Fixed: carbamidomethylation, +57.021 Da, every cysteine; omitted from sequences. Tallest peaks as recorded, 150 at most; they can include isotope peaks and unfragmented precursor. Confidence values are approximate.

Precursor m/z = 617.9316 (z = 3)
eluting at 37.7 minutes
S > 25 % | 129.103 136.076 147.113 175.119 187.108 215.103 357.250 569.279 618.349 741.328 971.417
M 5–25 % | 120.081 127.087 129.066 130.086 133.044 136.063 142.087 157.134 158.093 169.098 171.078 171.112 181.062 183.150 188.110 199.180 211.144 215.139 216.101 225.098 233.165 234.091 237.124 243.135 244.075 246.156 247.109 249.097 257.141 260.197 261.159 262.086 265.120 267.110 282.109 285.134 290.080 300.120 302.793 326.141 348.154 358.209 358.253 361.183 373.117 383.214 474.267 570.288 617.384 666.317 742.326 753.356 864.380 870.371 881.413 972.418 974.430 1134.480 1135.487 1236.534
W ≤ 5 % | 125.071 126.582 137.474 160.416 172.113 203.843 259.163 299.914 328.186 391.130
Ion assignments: 175.119 is y1; 246.156 is y2; 383.214 is y3; 569.279 is y5; 741.328 is y7; 870.371 is y8; 971.417 is y9; 1134.480 is y10; 215.103 is b2; 328.186 is b3; 158.093 is y1-NH3; 187.108 is a2; 373.117 is internal ECT-H2O; 391.130 is internal ECT; 133.044 is immonium C(cam); 136.076 is immonium Y; 188.110 is a2 isotope; 570.288 is y5 isotope; 742.326 is y7 isotope; 972.418 is y9 isotope; 1135.487 is y10 isotope
Peptide matches:
#1 DVIECTYTEGDGEHAR [99%]
Elemental formula: C75H114N22O31S; Calculated mass: 1850.7741 Da; Precursor error: -0.6 ppm; Matched intensity: 37%; Order not shown by the fragments: D1-V2, E4-T6, G10-D11, G12-E13
Probably co-isolated: LLQQSGTFGER [z=2] - 361.183 is y3; 666.317 is y6; 753.356 is y7; 881.413 is y8

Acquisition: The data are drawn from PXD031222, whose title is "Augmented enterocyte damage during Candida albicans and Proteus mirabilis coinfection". The study's record names Candida albicans and Proteus mirabilis HI4320. Recorded for this sample: strain: HI4320; medium: KBM cell culture medium; treatment: none (unconditioned medium); time: 5 h. The peptides come from proteins digested with trypsin. The mass spectrometer used for acquisition was Q Exactive HF.